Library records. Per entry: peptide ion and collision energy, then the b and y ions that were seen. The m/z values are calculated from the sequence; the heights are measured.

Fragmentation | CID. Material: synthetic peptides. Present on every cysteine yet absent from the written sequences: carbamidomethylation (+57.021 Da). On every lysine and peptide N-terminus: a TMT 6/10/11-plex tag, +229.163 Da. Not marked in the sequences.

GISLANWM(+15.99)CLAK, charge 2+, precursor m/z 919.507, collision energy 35
{287.192, 1538}[b1]  {376.276, 7310}[y1]  {400.276, 4424}[b2]  {447.313, 5000}[y2]
{487.308, 5576}[b3]  {560.397, 2307}[y3]  {600.392, 8076}[b4]  {671.429, 10000}[b5]
{719.873, 577}[y10^2+]  {720.428, 5576}[y4]  {776.415, 385}[y11^2+]  {785.472, 8076}[b6]
{867.463, 3845}[y5]  {971.551, 6348}[b7]  {1053.542, 3462}[y6]  {1118.587, 2307}[b8]
{1167.585, 6348}[y7]  {1238.622, 5771}[y8]  {1278.617, 1154}[b9]  {1351.706, 1923}[y9]
{1391.701, 2693}[b10]  {1438.738, 4424}[y10]  {1462.738, 5190}[b11]  {1551.823, 385}[y11]

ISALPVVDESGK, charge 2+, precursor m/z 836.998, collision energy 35
{343.254, 1000}[b1]  {376.276, 200}[y1]  {430.286, 1400}[b2]  {433.297, 400}[y2]
{501.323, 4399}[b3]  {520.329, 1200}[y3]  {530.298, 100}[y8^2+]  {586.840, 900}[y9^2+]
{614.407, 6899}[b4]  {649.372, 3000}[y4]  {711.460, 200}[b5]  {764.399, 1300}[y5]
{810.529, 700}[b6]  {863.467, 900}[y6]  {909.597, 600}[b7]  {962.536, 300}[y7]
{1024.624, 2000}[b8]  {1059.588, 10000}[y8]  {1153.667, 500}[b9]  {1172.672, 1300}[y9]
{1240.699, 200}[b10]  {1243.710, 600}[y10]  {1297.720, 100}[b11]  {1330.742, 2000}[y11]

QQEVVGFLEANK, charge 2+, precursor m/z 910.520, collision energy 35
{358.229, 1899}[b1]  {376.276, 1801}[y1]  {486.287, 1700}[b2]  {490.319, 1600}[y2]
{504.290, 100}[y7^2+]  {561.356, 4700}[y3]  {615.330, 6401}[b3]  {690.398, 2900}[y4]
{714.398, 7100}[b4]  {803.482, 3601}[y5]  {813.467, 8198}[b5]  {870.488, 2400}[b6]
{950.551, 1899}[y6]  {1007.572, 10000}[y7]  {1017.557, 3201}[b7]  {1106.641, 5601}[y8]
{1130.641, 2400}[b8]  {1205.709, 3799}[y9]  {1259.683, 4199}[b9]  {1330.720, 1300}[b10]
{1334.752, 1899}[y10]  {1444.763, 1500}[b11]  {1462.810, 2900}[y11]

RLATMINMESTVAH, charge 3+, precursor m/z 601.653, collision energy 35
{227.114, 600}[y2]  {322.156, 200}[y6^2+]  {326.182, 100}[y3]  {387.676, 100}[y7^2+]
{401.744, 500}[b5^2+]  {427.230, 100}[y4]  {444.698, 300}[y8^2+]  {458.286, 600}[b6^2+]
{499.355, 200}[b2]  {501.240, 700}[y9^2+]  {514.262, 1100}[y5]  {515.307, 1300}[b7^2+]
{566.760, 1000}[y10^2+]  {570.393, 1100}[b3]  {580.828, 2500}[b8^2+]  {643.305, 300}[y6]
{645.349, 1600}[b9^2+]  {652.802, 200}[y12^2+]  {671.440, 200}[b4]  {688.865, 700}[b10^2+]
{709.344, 300}[y13^2+]  {739.389, 2900}[b11^2+]  {774.345, 800}[y7]  {788.923, 4199}[b12^2+]
{802.481, 400}[b5]  {824.442, 10000}[b13^2+]  {888.388, 200}[y8]  {1001.472, 100}[y9]
{1029.608, 200}[b7]

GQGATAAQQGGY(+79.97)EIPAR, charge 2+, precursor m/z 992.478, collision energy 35
{287.192, 600}[b1]  {343.209, 7202}[y3]  {415.250, 3201}[b2]  {456.293, 5801}[y4]
{471.708, 200}[y8^2+]  {472.272, 2800}[b3]  {543.309, 5000}[b4]  {585.336, 900}[y5]
{599.766, 200}[y10^2+]  {644.357, 5498}[b5]  {670.803, 200}[y12^2+]  {715.394, 7998}[b6]
{785.357, 600}[y15^2+]  {786.431, 7900}[b7]  {828.365, 600}[y6]  {849.386, 100}[y16^2+]
{885.387, 2200}[y7]  {914.489, 9199}[b8]  {942.408, 10000}[y8]  {1042.548, 7002}[b9]
{1099.569, 1899}[b10]  {1156.591, 1100}[b11]  {1198.525, 200}[y10]  {1269.562, 7500}[y11]
{1340.599, 4500}[y12]  {1399.620, 900}[b12]  {1441.647, 3601}[y13]  {1512.684, 1500}[y14]
{1528.663, 5098}[b13]  {1569.706, 2400}[y15]  {1641.747, 9600}[b14]  {1738.800, 200}[b15]
{1809.837, 1899}[b16]

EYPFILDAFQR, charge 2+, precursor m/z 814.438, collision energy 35
{359.213, 2500}[b1]  {450.246, 100}[y3]  {521.283, 9600}[y4]  {522.276, 5200}[b2]
{619.329, 500}[b3]  {635.335, 100}[y10^2+]  {636.310, 600}[y5]  {749.394, 900}[y6]
{766.397, 1300}[b4]  {862.478, 500}[y7]  {879.481, 1700}[b5]  {992.565, 1000}[b6]
{1009.547, 500}[y8]  {1106.599, 5698}[y9]  {1107.592, 10000}[b7]  {1178.630, 700}[b8]
{1269.663, 2000}[y10]  {1325.698, 400}[b9]  {1453.756, 600}[b10]

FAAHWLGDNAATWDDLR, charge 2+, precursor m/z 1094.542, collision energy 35
{377.239, 1000}[b1]  {403.230, 500}[y3]  {448.276, 1400}[b2]  {518.257, 400}[y4]
{519.313, 1801}[b3]  {617.278, 200}[y11^2+]  {621.317, 200}[b9^2+]  {656.372, 2300}[b4]
{692.354, 200}[b11^2+]  {704.336, 500}[y5]  {742.878, 200}[b12^2+]  {766.860, 300}[y13^2+]
{805.384, 900}[y6]  {835.390, 500}[y14^2+]  {842.451, 2000}[b5]  {870.908, 200}[y15^2+]
{876.421, 600}[y7]  {893.431, 300}[b14^2+]  {906.427, 600}[y16^2+]  {947.458, 1000}[y8]
{950.944, 1100}[b15^2+]  {955.535, 1899}[b6]  {1007.486, 700}[b16^2+]  {1012.557, 1500}[b7]
{1061.501, 10000}[y9]  {1127.583, 4199}[b8]  {1176.528, 700}[y10]  {1233.549, 2800}[y11]
{1241.626, 600}[b9]  {1312.664, 800}[b10]  {1346.634, 2400}[y12]  {1383.701, 900}[b11]
{1484.748, 200}[b12]  {1532.713, 2500}[y13]  {1669.772, 1400}[y14]  {1670.828, 1100}[b13]
{1740.809, 400}[y15]  {1785.855, 1000}[b14]  {1811.846, 1100}[y16]  {1900.882, 2700}[b15]

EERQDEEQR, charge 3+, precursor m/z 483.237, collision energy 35
{175.119, 500}[y1]  {281.135, 100}[y4^2+]  {303.178, 5298}[y2]  {322.682, 1500}[b3^2+]
{338.648, 100}[y5^2+]  {359.213, 2000}[b1]  {386.711, 1000}[b4^2+]  {402.678, 200}[y6^2+]
{432.220, 1000}[y3]  {444.225, 8301}[b5^2+]  {488.255, 300}[b2]  {508.746, 2100}[b6^2+]
{545.250, 3301}[y8^2+]  {561.263, 3101}[y4]  {573.267, 10000}[b7^2+]  {637.297, 2400}[b8^2+]
{644.357, 200}[b3]  {676.290, 900}[y5]  {804.348, 300}[y6]

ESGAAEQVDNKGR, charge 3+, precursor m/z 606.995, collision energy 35
{175.119, 200}[y1]  {232.140, 100}[y2]  {295.203, 200}[y3^2+]  {352.224, 10000}[y4^2+]
{359.213, 900}[b1]  {409.738, 500}[y5^2+]  {446.245, 400}[b2]  {459.272, 300}[y6^2+]
{503.266, 500}[b3]  {523.301, 3899}[y7^2+]  {574.303, 2200}[b4]  {587.823, 700}[y8^2+]
{589.398, 1899}[y3]  {623.341, 400}[y9^2+]  {645.341, 2100}[b5]  {658.860, 200}[y10^2+]
{687.370, 1100}[y11^2+]  {703.441, 800}[y4]  {730.886, 3401}[y12^2+]  {774.383, 2800}[b6]
{794.423, 1400}[b11^2+]  {818.468, 500}[y5]  {822.933, 2400}[b12^2+]  {902.442, 1000}[b7]
{917.537, 300}[y6]  {1001.510, 300}[b8]  {1045.595, 200}[y7]  {1116.537, 3501}[b9]

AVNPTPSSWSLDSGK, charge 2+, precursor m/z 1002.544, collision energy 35
{301.207, 2113}[b1]  {376.276, 5635}[y1]  {400.276, 2957}[b2]  {433.297, 845}[y2]
{514.319, 6763}[b3]  {520.329, 8594}[y3]  {611.371, 1127}[b4]  {635.356, 2253}[y4]
{646.838, 563}[y10^2+]  {712.419, 5635}[b5]  {745.888, 1831}[y12^2+]  {748.440, 986}[y5]
{802.910, 141}[y13^2+]  {809.472, 282}[b6]  {835.472, 3381}[y6]  {852.444, 282}[y14^2+]
{896.504, 704}[b7]  {983.536, 1127}[b8]  {1021.552, 1409}[y7]  {1108.584, 1691}[y8]
{1169.615, 1267}[b9]  {1195.616, 563}[y9]  {1256.647, 986}[b10]  {1292.668, 10000}[y10]
{1369.731, 563}[b11]  {1393.716, 845}[y11]  {1484.758, 5635}[b12]  {1490.769, 8311}[y12]
{1571.790, 282}[b13]  {1604.812, 2534}[y13]  {1628.812, 5210}[b14]  {1703.880, 986}[y14]

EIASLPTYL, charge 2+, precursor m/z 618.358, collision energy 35
{295.165, 500}[y2]  {472.297, 300}[b2]  {493.266, 6899}[y4]  {543.334, 10000}[b3]
{606.350, 300}[y5]  {630.366, 500}[b4]  {693.382, 200}[y6]  {743.450, 8799}[b5]
{941.551, 1100}[b7]  {1104.614, 100}[b8]

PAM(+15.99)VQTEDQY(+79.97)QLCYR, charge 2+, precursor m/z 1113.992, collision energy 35
{338.182, 1100}[y2]  {398.260, 5000}[b2]  {498.213, 3899}[y3]  {545.295, 4900}[b3]
{555.726, 300}[y7^2+]  {611.297, 3799}[y4]  {613.239, 500}[y8^2+]  {644.364, 3701}[b4]
{677.760, 500}[y9^2+]  {728.284, 200}[y10^2+]  {739.356, 5000}[y5]  {772.422, 5498}[b5]
{792.313, 1100}[y11^2+]  {841.848, 500}[y12^2+]  {873.470, 3701}[b6]  {915.365, 400}[y13^2+]
{950.884, 10000}[y14^2+]  {982.385, 8999}[y6]  {1002.513, 8799}[b7]  {1117.540, 2300}[b8]
{1225.471, 7798}[y8]  {1245.598, 2000}[b9]  {1354.513, 2100}[y9]  {1455.561, 9302}[y10]
{1488.628, 1500}[b10]  {1583.620, 700}[y11]  {1616.687, 1899}[b11]  {1682.688, 4399}[y12]
{1729.771, 2500}[b12]  {1829.723, 1500}[y13]  {1889.801, 400}[b13]  {1900.760, 700}[y14]

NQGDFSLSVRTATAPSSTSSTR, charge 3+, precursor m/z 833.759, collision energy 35
{344.213, 800}[b1]  {363.199, 100}[y3]  {411.701, 100}[y8^2+]  {447.220, 100}[y9^2+]
{450.231, 100}[y4]  {472.272, 700}[b2]  {529.293, 400}[b3]  {551.278, 300}[y5]
{638.310, 400}[y6]  {644.320, 8398}[b4]  {661.837, 600}[y13^2+]  {667.357, 2000}[b10^2+]
{711.371, 500}[y14^2+]  {717.881, 600}[b11^2+]  {725.342, 400}[y7]  {753.399, 1000}[b12^2+]
{754.887, 600}[y15^2+]  {791.389, 1200}[b5]  {803.923, 1200}[b13^2+]  {811.429, 3301}[y16^2+]
{822.395, 4299}[y8]  {839.442, 1100}[b14^2+]  {854.945, 400}[y17^2+]  {878.421, 800}[b6]
{887.968, 100}[b15^2+]  {893.432, 1500}[y9]  {928.479, 10000}[y18^2+]  {931.484, 1100}[b16^2+]
{975.000, 800}[b17^2+]  {985.993, 400}[y19^2+]  {991.505, 1100}[b7]  {994.480, 1600}[y10]
{1014.503, 1000}[y20^2+]  {1025.524, 700}[b18^2+]  {1065.517, 1100}[y11]  {1069.040, 1300}[b19^2+]
{1078.537, 2200}[b8]  {1112.556, 700}[b20^2+]  {1163.080, 1899}[b21^2+]  {1166.565, 1801}[y12]
{1177.605, 700}[b9]  {1508.766, 200}[y15]

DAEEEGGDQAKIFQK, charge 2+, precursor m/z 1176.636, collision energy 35
{345.197, 300}[b1]  {376.276, 900}[y1]  {416.234, 300}[b2]  {504.334, 700}[y2]
{545.277, 1000}[b3]  {651.403, 2000}[y3]  {660.924, 2100}[y7^2+]  {674.319, 1300}[b4]
{718.437, 200}[y8^2+]  {746.948, 300}[y9^2+]  {764.487, 1300}[y4]  {775.459, 2100}[y10^2+]
{794.896, 800}[b11^2+]  {803.362, 1899}[b5]  {839.980, 1000}[y11^2+]  {851.438, 500}[b12^2+]
{860.383, 400}[b6]  {904.501, 1400}[y12^2+]  {917.405, 500}[b7]  {924.973, 500}[b13^2+]
{969.023, 100}[y13^2+]  {989.002, 1801}[b14^2+]  {1004.541, 10000}[y14^2+]  {1032.432, 7900}[b8]
{1121.745, 1000}[y5]  {1160.490, 600}[b9]  {1192.782, 700}[y6]  {1231.528, 500}[b10]
{1320.840, 5400}[y7]  {1435.867, 300}[y8]  {1492.889, 600}[y9]  {1549.910, 2000}[y10]
{1588.786, 1600}[b11]  {1678.953, 700}[y11]  {1701.870, 1400}[b12]  {1807.995, 500}[y12]
{1848.938, 700}[b13]  {1937.038, 100}[y13]  {1976.997, 400}[b14]